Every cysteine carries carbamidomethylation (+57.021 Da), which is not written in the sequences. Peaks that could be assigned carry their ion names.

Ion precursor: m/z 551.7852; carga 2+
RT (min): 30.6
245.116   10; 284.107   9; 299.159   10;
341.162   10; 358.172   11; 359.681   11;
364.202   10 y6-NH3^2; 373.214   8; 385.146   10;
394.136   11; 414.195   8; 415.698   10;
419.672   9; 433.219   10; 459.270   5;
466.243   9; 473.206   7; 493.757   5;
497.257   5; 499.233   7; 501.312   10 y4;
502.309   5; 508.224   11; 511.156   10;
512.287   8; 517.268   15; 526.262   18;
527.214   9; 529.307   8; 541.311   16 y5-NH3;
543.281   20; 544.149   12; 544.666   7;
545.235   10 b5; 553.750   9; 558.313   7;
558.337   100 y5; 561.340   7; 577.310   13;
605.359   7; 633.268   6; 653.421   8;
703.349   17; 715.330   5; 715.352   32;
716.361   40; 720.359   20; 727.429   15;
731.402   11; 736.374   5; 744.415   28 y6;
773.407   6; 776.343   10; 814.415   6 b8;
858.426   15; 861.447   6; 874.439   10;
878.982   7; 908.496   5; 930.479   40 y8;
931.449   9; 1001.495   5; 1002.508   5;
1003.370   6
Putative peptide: TAADWGLVNR
Confidence: 99%
Modifications: none | Molecular formula: C48H75N15O15 | Monoisotopic mass: 1101.5567 Da | Precursor error: -0.8 ppm | Explained intensity: 28% | Bonds covered: 5 of 9 | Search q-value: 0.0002 | Protein's organism: Caulobacter vibrioides | Observed mass: 1101.556 Da | Order not shown by the fragments: T1-A2, A3-D4, L7-V8, N9-R10

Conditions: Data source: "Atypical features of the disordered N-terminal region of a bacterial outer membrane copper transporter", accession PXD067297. The sample was sourced from Caulobacter vibrioides NA1000. The sample: strain: NA1000; medium: PYE. For digestion, trypsin was used. Instrument = timsTOF Pro.